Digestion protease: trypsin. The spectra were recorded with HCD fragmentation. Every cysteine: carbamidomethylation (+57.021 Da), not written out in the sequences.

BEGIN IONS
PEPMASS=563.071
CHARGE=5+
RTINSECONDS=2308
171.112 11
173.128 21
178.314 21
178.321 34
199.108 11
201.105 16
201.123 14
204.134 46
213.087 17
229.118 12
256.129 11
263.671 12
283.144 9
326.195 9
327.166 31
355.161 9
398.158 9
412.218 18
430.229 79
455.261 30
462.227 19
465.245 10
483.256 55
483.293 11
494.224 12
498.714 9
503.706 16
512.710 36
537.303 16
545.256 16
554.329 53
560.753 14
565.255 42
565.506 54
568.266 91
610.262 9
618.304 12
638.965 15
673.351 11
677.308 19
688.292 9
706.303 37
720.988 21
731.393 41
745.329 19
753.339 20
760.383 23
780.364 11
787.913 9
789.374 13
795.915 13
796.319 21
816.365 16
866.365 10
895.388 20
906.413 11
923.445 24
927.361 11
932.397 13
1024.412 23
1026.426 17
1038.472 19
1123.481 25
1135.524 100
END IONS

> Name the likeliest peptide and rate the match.
VKPTGAPMDGQHETQVPDYSKDPEGK
Estimated probability: 0.99

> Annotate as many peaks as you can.
| m/z | ion |
|---|---|
| 171.11 | int. PT-CO |
| 199.11 | int. PT |
| 204.13 | y2 |
| 213.09 | int. PD |
| 256.13 | int. PTG |
| 326.20 | b7++ |
| 327.17 | int. PTGA |
| 412.22 | y4-H2O |
| 430.23 | y4 |
| 462.23 | y8++ |
| 483.29 | b5 |
| 494.22 | int. DYSK |
| 537.30 | b6-NH3 |
| 545.26 | y5 |
| 554.33 | b6 |
| 568.27 | y10++ |
| 638.97 | y17+++ |
| 673.35 | y6 |
| 677.31 | y18+++ |
| 706.30 | int. PDYSKD |
| 720.99 | y19+++ |
| 753.34 | y20+++ |
| 760.38 | y7 |
| 780.36 | b15-H2O++ |
| 789.37 | b15++ |
| 906.41 | y8-NH3 |
| 923.45 | y8 |
| 1038.47 | y9 |
| 1135.52 | y10 |

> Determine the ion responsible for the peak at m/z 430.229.
m/z 430.229 corresponds to y4, i.e. the last 4 residues (PEGK), charge 1+.